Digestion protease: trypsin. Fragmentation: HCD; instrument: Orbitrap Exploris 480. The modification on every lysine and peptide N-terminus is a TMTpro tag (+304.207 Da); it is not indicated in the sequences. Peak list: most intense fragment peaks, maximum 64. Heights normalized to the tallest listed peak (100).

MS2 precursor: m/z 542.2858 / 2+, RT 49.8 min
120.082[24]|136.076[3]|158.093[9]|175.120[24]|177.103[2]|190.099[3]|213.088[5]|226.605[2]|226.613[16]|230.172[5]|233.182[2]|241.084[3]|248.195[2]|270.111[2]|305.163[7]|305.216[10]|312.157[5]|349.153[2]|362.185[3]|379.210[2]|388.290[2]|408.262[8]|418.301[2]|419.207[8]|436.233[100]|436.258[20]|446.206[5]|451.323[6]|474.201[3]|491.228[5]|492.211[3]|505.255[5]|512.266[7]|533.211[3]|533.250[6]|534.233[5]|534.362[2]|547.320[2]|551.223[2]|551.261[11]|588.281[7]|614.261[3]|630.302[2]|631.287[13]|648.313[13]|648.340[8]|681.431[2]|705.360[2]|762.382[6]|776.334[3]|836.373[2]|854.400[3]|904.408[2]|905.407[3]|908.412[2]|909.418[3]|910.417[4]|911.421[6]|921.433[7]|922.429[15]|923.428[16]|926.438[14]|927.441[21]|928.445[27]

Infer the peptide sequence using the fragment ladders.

The precursor has m/z 542.2858 and charge 2+, which gives a neutral mass of 1082.557 Da.

Take water plus a proton (19.018) as the start and read the y series from the C-terminus:
y1 175.120: +156.102 = R
y3 379.210: +204.090 = perhaps F + G (order unknown)
y4 436.233: +57.023 = G
y5 551.261: +115.028 = D
y6 648.313: +97.052 = P
Beyond the last y ion, up to the whole peptide (MH+): 435.25 = M with the terminal +304.21

From the N-terminus, the b series, with one proton (1.007) as its origin:
b1 436.258: +435.251 = M with the terminal +304.21
b3 648.340: +212.082 = perhaps D + P (order unknown)
b4 705.360: +57.020 = G
b5 762.382: +57.022 = G
Delta mass, final b ion to full peptide (MH+ minus water): 303.17 = perhaps F + R (order unknown)

Given the precursor mass, the b ion at 762.382 and the y ion at 175.120 break bonds that are 147.07 apart: F

The matching sequence is MPDGGFR, which has a calculated mass of 1082.550 Da.

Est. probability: 99%
Fragment assignments: {"y1": 175.120, "y3": 379.210, "y4": 436.233, "y5": 551.261, "y6": 648.313, "b1": 436.258, "b3": 648.340, "b4": 705.360, "b5": 762.382, "y1-NH3": 158.093, "y2-NH3": 305.163, "y3-NH3": 362.185, "y4-NH3": 419.207, "y5-H2O": 533.250, "y5-NH3": 534.233, "y6-H2O": 630.302, "y6-NH3": 631.287, "a1": 408.262, "int. PD": 213.088, "int. PDG": 270.111, "int. PDGGF": 474.201, "imm. F": 120.082, "tag ion": 305.216}